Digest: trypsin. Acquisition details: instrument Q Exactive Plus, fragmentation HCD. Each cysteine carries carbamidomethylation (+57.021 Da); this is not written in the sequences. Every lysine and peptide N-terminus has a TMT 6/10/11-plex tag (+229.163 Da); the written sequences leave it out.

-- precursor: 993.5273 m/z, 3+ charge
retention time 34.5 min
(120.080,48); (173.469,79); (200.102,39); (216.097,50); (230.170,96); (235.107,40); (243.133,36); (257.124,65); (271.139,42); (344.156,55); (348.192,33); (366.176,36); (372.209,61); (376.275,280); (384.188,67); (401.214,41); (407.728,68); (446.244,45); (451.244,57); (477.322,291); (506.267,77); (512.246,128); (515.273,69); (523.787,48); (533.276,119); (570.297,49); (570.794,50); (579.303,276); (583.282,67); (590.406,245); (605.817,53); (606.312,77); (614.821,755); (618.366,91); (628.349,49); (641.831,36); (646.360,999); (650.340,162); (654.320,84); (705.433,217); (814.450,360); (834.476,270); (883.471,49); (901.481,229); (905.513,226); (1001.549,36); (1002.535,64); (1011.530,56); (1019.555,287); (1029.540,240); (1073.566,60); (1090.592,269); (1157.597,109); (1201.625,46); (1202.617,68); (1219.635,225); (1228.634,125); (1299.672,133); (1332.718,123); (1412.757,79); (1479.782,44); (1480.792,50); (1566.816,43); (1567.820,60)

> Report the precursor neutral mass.
The expression (m/z − 1.00728) × 3 evaluates to 2977.560 Da.

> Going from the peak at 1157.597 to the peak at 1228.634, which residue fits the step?
For a gap of 71.037, the match is alanine (A), with residue mass 71.037.

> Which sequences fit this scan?
SESLPASQQAALSFLEANAEDLTK
Probability correct: 0.99

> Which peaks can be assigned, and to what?
646.360 [b4], 814.450 [b6], 477.322 [y2], 1019.555 [y7], 376.275 [y1], 834.476 [y5], 1090.592 [y8], 590.406 [y3], 1029.540 [b8], 901.481 [b7], 905.513 [y6], 1219.635 [y9], 705.433 [y4], 1299.672 [b11], 512.246 [internal PASQQ], 1228.634 [b10], 1332.718 [y10], 533.276 [b3], 1157.597 [b9], 230.170 [tag ion], 618.366 [a4], 1412.757 [b12], 1202.617 [y9-NH3], 384.188 [internal PASQ], 583.282 [internal PASQQA], 257.124 [internal QQ], 1002.535 [y7-NH3], 1567.820 [y12 M+1], 1073.566 [y8-NH3], 1011.530 [b8-H2O], 344.156 [internal SQQ], 216.097 [internal SQ], 1480.792 [y11 M+1], 883.471 [b7-H2O], 628.349 [b4-H2O], 120.080 [immonium F], 1201.625 [y9-H2O], 446.244 [b2], 1479.782 [y11], 1566.816 [y12], 271.139 [internal QAA], 235.107 [internal SF], 200.102 [internal QA], 243.133 [internal LE], 1001.549 [y7-H2O], 348.192 [internal LSF]